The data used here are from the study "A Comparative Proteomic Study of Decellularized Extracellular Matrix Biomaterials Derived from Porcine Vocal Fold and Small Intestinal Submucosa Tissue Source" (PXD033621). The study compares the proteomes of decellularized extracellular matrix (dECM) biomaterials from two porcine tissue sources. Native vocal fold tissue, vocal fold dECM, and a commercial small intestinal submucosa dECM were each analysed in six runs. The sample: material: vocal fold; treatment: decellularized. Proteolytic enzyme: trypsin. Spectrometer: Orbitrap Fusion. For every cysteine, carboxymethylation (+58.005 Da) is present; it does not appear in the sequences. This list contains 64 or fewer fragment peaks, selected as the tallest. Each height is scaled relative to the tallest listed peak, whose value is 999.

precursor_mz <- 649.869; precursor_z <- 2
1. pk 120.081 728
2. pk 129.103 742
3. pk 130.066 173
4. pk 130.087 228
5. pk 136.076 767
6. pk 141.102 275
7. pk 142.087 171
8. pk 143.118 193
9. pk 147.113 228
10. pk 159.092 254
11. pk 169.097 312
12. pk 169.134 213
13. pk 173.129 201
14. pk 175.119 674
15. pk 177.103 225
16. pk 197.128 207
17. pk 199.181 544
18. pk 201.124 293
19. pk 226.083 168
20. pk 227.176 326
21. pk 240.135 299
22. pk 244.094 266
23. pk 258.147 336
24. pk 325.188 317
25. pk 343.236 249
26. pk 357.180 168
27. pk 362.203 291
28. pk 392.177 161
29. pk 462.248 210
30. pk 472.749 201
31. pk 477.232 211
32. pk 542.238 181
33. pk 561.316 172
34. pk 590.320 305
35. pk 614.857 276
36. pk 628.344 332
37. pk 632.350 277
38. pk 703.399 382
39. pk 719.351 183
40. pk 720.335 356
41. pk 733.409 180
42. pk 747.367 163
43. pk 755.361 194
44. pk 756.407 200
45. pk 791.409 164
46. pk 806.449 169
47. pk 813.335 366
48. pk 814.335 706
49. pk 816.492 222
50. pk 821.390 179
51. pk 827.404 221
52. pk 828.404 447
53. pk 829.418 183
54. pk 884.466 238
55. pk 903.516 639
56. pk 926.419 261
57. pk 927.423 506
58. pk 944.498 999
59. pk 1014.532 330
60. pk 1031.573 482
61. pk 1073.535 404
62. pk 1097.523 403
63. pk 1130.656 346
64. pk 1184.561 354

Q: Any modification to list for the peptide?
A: Negative.

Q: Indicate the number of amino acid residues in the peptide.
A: 13 residues in total.

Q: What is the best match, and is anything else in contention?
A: APVQSILLDSAGK
Conf.: 0.99

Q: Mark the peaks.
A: 147.113 -> y1, 362.203 -> y4, 477.232 -> y5, 590.320 -> y6, 703.399 -> y7, 816.492 -> y8, 903.516 -> y9, 1031.573 -> y10, 1130.656 -> y11, 169.097 -> b2, 129.103 -> y1-H2O, 130.087 -> y1-NH3, 258.147 -> y3-NH3, 141.102 -> a2, 325.188 -> PVQ internal

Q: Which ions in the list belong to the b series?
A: b2.